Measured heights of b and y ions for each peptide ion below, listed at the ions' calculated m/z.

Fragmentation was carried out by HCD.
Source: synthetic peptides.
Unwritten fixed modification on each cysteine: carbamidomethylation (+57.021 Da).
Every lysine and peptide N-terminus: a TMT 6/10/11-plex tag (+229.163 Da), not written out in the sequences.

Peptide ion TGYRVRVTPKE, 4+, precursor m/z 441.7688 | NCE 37
602.371	100 y3
505.318	79 y2
388.239	45 b2
630.375	35 b9(2+)
354.206	29 b4(2+)
148.060	26 y1
529.332	26 y7(2+)
321.529	20 b6(3+)
703.419	14 y4
478.619	13 y10(3+)
301.689	12 y3(2+)
331.218	10 b1
405.257	7 y8(3+)
481.790	7 b6(2+)
403.740	5 b5(2+)
802.487	5 y5
1259.742	5 b9
717.425	4 y10(2+)
479.798	3 y6(2+)
354.552	2 b7(3+)

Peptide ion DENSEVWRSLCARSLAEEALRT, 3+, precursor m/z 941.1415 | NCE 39
804.357	100 b5
345.197	99 b1
903.426	64 b6
460.288	55 y4
474.240	36 b2
589.330	33 y5
989.526	32 y9
789.410	31 y7
588.283	30 b3
675.315	28 b4
623.307	27 b8(2+)
803.380	18 b11(2+)
276.167	17 y2
1273.629	17 b20(2+)
666.823	13 b9(2+)
745.393	11 y13(2+)
1181.568	11 b18(2+)
788.909	10 y14(2+)
1089.505	10 b7
1174.592	10 y20(2+)
916.949	9 b13(2+)
723.365	8 b10(2+)
838.899	8 b12(2+)
608.836	7 y11(2+)
389.251	6 y3
120.066	5 y1

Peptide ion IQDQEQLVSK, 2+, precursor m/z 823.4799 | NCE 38
586.340	100 b3
463.308	92 y2
343.254	71 b1
376.276	58 y1
562.376	42 y3
971.500	41 b6
471.313	32 b2
1084.584	31 b7
843.441	30 b5
675.460	27 y4
1183.652	24 b8
803.519	20 y5
714.398	19 b4
1060.620	19 y7
932.561	15 y6
1303.706	13 y9
1175.647	10 y8
1270.684	7 b9

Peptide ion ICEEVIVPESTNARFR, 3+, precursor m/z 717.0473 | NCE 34
539.275	100 y9(2+)
860.439	100 b5
761.370	83 b4
426.228	58 y7(2+)
973.523	50 b6
1077.544	42 y9
175.119	25 y1
343.254	25 b1
588.810	25 y10(2+)
632.328	25 b3
503.285	17 b2
694.886	17 y12(2+)
903.944	17 y15(2+)
1072.591	17 b7

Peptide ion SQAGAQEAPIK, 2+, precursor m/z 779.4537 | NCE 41
586.413	100 y3
376.276	86 y1
901.458	63 b7
445.261	51 b2
317.202	46 b1
772.415	45 b6
644.357	44 b5
573.319	43 b4
657.450	37 y4
972.495	37 b8
516.298	30 b3
786.492	10 y5
489.360	9 y2
1042.609	6 y8
914.551	5 y6
985.588	4 y7
1113.646	4 y9
1182.632	3 b10
1069.548	2 b9

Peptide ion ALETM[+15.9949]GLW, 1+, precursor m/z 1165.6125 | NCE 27
961.523	100 b7
543.334	43 b3
644.382	34 b4
848.439	26 b6
791.417	25 b5
414.291	19 b2
301.207	12 b1
865.412	5 y7
623.286	3 y5

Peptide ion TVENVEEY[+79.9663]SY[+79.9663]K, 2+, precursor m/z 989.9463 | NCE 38
331.218	100 b1
673.372	93 b4
376.276	84 y1
559.329	80 b3
430.286	69 b2
901.483	66 b6
772.440	54 b5
706.337	40 y3
1030.525	30 b7
619.305	18 y2
949.367	17 y4
1273.555	9 b8
1306.521	9 y7
1078.410	6 y5
1420.564	6 y8
1360.587	3 b9
1648.675	3 y10

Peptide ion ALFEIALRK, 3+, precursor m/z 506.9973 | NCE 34
415.295	100 y5(2+)
690.402	27 b4
376.276	11 y1
301.207	8 b1
561.360	8 b3
414.291	7 b2
609.892	7 y8(2+)
572.358	5 b8(2+)
553.350	4 y7(2+)
803.486	4 b5
874.524	4 b6
323.234	3 y3(2+)
358.753	2 y4(2+)
266.692	1 y2(2+)
479.816	1 y6(2+)

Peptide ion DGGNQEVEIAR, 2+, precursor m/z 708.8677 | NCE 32
1058.495	100 b8
175.119	95 y1
830.384	80 b6
1072.538	78 y10
345.197	70 b1
359.240	56 y3
1242.616	44 b10
587.351	39 y5
929.453	38 b7
1171.579	30 b9
701.342	26 b5
573.283	17 b4
246.156	14 y2
488.283	11 y4
402.219	10 b2
716.394	10 y6
844.452	9 y7
1015.517	9 y9
459.240	7 b3
958.495	6 y8

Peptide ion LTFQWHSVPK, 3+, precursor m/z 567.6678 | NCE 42
473.328	100 y2
719.429	43 b4
376.276	27 y1
444.302	22 b2
591.370	21 b3
343.254	14 b1
659.429	11 y4
905.508	10 b5
572.397	7 y3
565.303	4 b7(2+)
521.787	2 b6(2+)
796.488	2 y5
237.168	1 y2(2+)
398.748	1 y5(2+)

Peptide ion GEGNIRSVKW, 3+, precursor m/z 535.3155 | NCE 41
587.299	100 b4
562.355	48 y2
748.456	36 y4
700.383	21 b5
594.856	20 y8(2+)
416.234	19 b2
428.746	16 b6(2+)
661.423	13 y3
287.192	9 b1
472.262	7 b7(2+)
509.324	5 y6(2+)
521.796	4 b8(2+)
1042.584	4 b8
205.097	3 y1
452.782	3 y5(2+)
659.377	3 y9(2+)
566.345	2 y7(2+)
856.484	2 b6